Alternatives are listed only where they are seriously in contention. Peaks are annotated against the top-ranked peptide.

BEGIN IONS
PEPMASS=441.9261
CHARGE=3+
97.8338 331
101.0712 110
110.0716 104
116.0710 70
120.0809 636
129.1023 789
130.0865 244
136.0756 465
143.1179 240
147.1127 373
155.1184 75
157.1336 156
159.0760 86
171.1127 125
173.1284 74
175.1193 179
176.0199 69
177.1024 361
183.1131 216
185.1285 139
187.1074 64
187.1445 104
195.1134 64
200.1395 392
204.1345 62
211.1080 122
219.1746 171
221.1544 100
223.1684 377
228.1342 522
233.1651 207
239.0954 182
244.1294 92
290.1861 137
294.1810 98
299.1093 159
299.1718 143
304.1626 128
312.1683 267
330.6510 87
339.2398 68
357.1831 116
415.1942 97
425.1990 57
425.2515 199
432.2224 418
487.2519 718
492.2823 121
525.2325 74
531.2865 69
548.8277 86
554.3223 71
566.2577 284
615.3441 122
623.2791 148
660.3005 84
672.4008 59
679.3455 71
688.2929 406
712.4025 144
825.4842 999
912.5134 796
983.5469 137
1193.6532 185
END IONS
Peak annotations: y1-18 129.10 | y1-17 130.09 | y1 147.11 | a2 200.14 | b2-17 211.11 | b2 228.13 | y4^2 244.13 | y5-18^2 299.17 | int(PLK) 339.24 | y4 487.25 | y9^2 492.28 | y10^2 548.83 | y5 615.34 | y7 825.48 | y8 912.51 | y9 983.55 | y11-17 1193.65
Peptide call: INLASPLKPGE(+57.02)K
Probability: 0.70
Could also be: none
Precursor neutral mass: 1322.756 Da

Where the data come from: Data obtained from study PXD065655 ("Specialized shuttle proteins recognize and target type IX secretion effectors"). The origin of the sample is Flavobacterium johnsoniae. Conditions of this sample: strain: CJ1827 (streptomycin-resistant derivative of ATCC 17061); material: cell lysate; medium: Casitone Yeast Extract (CYE); extract: anti-GFP co-immunoprecipitation after DSSO cross-linking. The proteins underwent trypsin digestion. The mass spectrometer was Q Exactive Plus. Fragment peaks have been charge-reduced to 1+ wherever their charge could be determined.